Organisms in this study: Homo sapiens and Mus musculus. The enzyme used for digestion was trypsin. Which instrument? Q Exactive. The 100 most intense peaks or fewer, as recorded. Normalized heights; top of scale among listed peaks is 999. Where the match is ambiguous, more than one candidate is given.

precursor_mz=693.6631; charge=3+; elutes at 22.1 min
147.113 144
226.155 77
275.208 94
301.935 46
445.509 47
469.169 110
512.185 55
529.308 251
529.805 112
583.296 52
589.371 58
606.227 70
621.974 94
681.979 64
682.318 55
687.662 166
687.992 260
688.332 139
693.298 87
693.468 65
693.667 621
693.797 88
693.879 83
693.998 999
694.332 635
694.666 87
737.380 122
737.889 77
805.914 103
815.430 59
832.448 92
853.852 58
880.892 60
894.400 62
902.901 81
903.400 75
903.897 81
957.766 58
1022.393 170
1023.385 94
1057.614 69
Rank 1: TDDHHGTEEPKQDTNVKK (0.90)
Elemental formula: C85H135N27O34
Precursor mass error: +0.5 ppm
Bond coverage: 8 of 17
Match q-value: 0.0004
Measured neutral mass: 2077.967 Da
Residues whose order the peaks leave open: T1-D3, G6-E9, P10-K11, Q12-D13, T14-V16
Annotated peaks: 147.113 y1, 226.155 int PK, 275.208 y2, 469.169 b4, 529.308 y9^2+, 529.805 y9^2+ iso1, 583.296 y15^3+, 589.371 y5, 606.227 b5, 687.662 prec-18^3+, 687.992 prec-17^3+, 688.332 prec-17^3+ iso1, 693.667 prec^3+, 693.998 prec^3+ iso1, 694.332 prec^3+ iso2, 694.666 prec^3+ iso3, 737.380 y13^2+, 737.889 y13^2+ iso1, 805.914 y14^2+, 815.430 y7-17, 832.448 y7, 902.901 b16^2+, 903.400 b16^2+ iso1, 903.897 b16^2+ iso2, 1022.393 b9, 1057.614 y9